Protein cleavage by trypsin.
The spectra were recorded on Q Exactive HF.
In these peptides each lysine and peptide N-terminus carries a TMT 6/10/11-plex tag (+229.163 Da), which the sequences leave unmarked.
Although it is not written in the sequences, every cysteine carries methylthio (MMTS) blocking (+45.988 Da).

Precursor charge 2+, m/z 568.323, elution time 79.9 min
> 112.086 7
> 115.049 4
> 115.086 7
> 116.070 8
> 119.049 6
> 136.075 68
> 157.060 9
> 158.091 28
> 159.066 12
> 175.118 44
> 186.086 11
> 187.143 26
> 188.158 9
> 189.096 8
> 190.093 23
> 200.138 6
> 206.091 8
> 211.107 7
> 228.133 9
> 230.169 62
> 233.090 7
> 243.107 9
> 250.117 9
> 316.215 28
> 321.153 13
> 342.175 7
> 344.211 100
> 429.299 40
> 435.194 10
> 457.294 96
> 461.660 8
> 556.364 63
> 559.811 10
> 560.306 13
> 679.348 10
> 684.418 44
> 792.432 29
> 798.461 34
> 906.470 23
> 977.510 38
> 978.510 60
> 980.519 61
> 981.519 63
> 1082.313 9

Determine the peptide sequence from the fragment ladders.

Precursor m/z = 568.323, charge = 2+, neutral mass = 1134.631 Da.

The y ladder begins at 19.018 (water plus a proton) and is read from the C-terminus:
y1 175.118: +156.100 = R
y ion 679.348: +504.230 = residues not identified by this step
y ion 792.432: +113.084 = L/I
From the last y ion up to MH+: 343.21 = N with the terminal +229.16

b ladder as read from the N-terminus, with a proton (1.007) as the base:
b1 344.211: +343.204 = N with the terminal +229.16
b2 457.294: +113.083 = L/I
b3 556.364: +99.070 = V
b4 684.418: +128.054 = Q
b5 798.461: +114.043 = N
From the final b ion to the full peptide (MH+, water subtracted): 319.17 = tentatively R + Y, order unknown

The complement of y 175.118 lies 163.07 from b 798.461: Y

The peptide comes out as NIVQNYR, calculated mass 1134.635 Da. These steps cannot tell L from I.

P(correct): 99%
Assigned peaks:
* 112.086 = immonium R-NH3
* 136.075 = immonium Y
* 158.091 = y1-NH3
* 175.118 = y1
* 200.138 = VQ-CO internal
* 228.133 = VQ internal
* 230.169 = whole tag
* 243.107 = QN internal
* 316.215 = a1
* 321.153 = y2-NH3
* 342.175 = VQN internal
* 344.211 = b1
* 429.299 = a2
* 435.194 = y3-NH3
* 457.294 = b2
* 556.364 = b3
* 559.811 = parent-NH3++
* 679.348 = y5
* 684.418 = b4
* 792.432 = y6
* 798.461 = b5